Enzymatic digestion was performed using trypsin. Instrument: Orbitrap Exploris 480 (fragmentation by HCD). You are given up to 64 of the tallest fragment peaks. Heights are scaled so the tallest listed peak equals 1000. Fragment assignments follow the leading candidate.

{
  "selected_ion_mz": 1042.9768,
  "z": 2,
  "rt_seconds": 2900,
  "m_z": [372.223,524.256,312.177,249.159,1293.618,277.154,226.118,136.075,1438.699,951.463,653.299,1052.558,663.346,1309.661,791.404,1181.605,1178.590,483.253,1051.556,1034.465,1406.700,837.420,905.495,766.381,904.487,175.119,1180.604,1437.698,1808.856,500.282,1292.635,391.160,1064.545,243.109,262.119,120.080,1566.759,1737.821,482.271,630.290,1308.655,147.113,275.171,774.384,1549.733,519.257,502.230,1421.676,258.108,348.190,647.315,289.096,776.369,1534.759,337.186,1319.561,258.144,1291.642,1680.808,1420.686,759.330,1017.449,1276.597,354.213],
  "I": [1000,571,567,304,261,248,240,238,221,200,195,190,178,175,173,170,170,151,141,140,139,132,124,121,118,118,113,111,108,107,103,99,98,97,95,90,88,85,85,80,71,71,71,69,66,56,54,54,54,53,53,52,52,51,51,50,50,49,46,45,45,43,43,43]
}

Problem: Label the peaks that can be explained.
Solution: 175.12: y1 | 312.18: y2 | 524.26: y4 | 653.30: y5 | 766.38: y6 | 837.42: y7 | 951.46: y8 | 1064.55: y9 | 1178.59: y10 | 1293.62: y11 | 647.32: y11 2+ | 1406.70: y12 | 1534.76: y13 | 262.12: b2 | 391.16: b3 | 1319.56: b11 | 1276.60: y11-NH3 | 1034.47: p-NH3 2+ | 120.08: imm(F)

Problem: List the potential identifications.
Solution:
1. FNEC(cam)QLN(deam)NLNALEPDHR	0.98